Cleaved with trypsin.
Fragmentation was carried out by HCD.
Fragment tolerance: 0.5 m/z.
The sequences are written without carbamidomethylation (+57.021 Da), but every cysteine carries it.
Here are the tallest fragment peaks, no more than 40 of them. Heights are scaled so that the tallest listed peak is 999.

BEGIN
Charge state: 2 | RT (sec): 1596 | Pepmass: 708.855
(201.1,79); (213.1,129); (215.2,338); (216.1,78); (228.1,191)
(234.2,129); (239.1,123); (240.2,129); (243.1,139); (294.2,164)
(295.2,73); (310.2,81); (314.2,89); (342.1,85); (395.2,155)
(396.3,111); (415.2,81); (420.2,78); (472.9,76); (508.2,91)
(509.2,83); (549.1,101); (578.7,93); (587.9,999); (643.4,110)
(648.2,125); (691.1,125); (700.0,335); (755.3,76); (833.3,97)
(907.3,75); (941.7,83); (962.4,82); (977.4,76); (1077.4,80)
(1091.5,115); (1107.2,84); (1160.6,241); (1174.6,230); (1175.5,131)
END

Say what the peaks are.
234.2 -> y2, 420.2 -> y3, 549.1 -> y4, 648.2 -> y5, 833.3 -> y7, 962.4 -> y8, 1077.4 -> y9, 1174.6 -> y10, 587.9 -> y10²⁺, 243.1 -> b2, 472.9 -> y8-H2O²⁺, 578.7 -> y10-H2O²⁺, 643.4 -> y11-H2O²⁺, 215.2 -> a2, 700.0 -> prec-H2O²⁺, 1175.5 -> y10 13C

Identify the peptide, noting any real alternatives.
LEPDEGKVEWSK
Reliability: secure, 99%
Alternative assignments: none found

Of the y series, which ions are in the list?
y2, y3, y4, y5, y7, y8, y9 and y10.

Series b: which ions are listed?
b2.

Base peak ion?
Assignment for m/z 587.9: y10²⁺, i.e. the last 10 residues (PDEGKVEWSK), charge 2+.

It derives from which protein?
Uncharacterized ABC transporter ATP-binding protein YfmM (yfmM, O34512), residues 53 to 64.